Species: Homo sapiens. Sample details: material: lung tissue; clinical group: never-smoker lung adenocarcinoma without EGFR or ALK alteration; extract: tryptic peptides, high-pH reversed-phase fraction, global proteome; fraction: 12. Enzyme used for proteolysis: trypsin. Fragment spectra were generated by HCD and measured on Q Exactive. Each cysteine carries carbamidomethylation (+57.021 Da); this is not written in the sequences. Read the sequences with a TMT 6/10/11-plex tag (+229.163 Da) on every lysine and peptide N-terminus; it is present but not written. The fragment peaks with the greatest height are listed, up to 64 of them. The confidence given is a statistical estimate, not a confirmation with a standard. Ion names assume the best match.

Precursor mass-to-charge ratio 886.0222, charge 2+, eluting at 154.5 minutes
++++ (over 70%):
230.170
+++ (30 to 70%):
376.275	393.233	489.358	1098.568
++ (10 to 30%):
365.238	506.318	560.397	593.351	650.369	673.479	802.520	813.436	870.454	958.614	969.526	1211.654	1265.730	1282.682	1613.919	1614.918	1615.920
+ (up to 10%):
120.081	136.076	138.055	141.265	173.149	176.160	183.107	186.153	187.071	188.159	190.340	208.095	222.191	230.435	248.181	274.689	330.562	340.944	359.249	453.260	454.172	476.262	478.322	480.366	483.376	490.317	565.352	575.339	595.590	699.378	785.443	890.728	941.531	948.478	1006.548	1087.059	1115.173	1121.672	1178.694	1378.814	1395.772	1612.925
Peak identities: 376.275 [y1 +K], 489.358 [y2 +I], 560.397 [y3 +A], 673.479 [y4 +L], 802.520 [y5 +E], 958.614 [y7 +GV], 1121.672 [y8 +Y], 1178.694 [y9 +G], 1265.730 [y10 +S], 1378.814 [y11 +L], 393.233 [b1 +Y], 506.318 [b2 +L], 593.351 [b3 +S], 650.369 [b4 +G], 813.436 [b5 +Y], 870.454 [b6 +G], 969.526 [b7 +V], 1098.568 [b8 +E], 1211.654 [b9 +L], 1282.682 [b10 +A], 1395.772 [b11 +I], 359.249 [y1-17], 575.339 [b3-18], 365.238 [a1], 478.322 [a2], 565.352 [a3], 785.443 [a5], 941.531 [a7], 136.076 [immonium Y], 230.170 [intact tag]
Peptide call: YLSGYGVELAIK - 99%
Calculated monoisotopic mass: 1770.0333 Da | Measured neutral mass: 1770.030 Da